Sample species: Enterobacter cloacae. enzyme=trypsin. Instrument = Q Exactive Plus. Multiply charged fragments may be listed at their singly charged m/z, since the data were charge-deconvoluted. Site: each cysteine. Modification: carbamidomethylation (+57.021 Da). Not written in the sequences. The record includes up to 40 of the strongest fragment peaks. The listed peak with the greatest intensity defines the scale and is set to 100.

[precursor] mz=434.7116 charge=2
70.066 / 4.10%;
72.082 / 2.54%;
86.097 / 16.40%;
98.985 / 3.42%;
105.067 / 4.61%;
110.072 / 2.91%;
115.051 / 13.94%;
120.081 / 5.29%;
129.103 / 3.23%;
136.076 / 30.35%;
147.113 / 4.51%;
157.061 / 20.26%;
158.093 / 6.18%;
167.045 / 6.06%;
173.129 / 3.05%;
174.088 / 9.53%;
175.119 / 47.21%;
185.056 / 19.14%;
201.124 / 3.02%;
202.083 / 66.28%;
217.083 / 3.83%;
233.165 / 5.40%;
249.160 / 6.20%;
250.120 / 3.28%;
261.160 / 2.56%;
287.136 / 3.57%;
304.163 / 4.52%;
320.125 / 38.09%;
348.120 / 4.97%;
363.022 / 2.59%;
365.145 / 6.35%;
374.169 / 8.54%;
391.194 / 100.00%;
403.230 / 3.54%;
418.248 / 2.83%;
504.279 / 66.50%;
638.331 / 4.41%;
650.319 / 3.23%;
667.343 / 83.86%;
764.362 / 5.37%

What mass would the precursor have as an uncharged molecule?
867.409 Da, from (m/z − 1.00728) × 2.

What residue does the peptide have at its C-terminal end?
That is arginine (R).

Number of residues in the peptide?
It contains 7 residues.

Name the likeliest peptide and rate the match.
SNYLSER, probability 0.99

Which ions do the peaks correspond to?
86.10 -> imm L/I, 136.08 -> imm Y, 158.09 -> y1-NH3, 173.13 -> internal LS-CO, 174.09 -> a2, 175.12 -> y1, 185.06 -> b2-NH3, 201.12 -> internal LS, 202.08 -> b2, 217.08 -> internal SE, 287.14 -> y2-NH3, 304.16 -> y2, 348.12 -> b3-NH3, 365.15 -> b3, 374.17 -> y3-NH3, 391.19 -> y3, 504.28 -> y4, 650.32 -> y5-NH3, 667.34 -> y5, 764.36 -> y6-NH3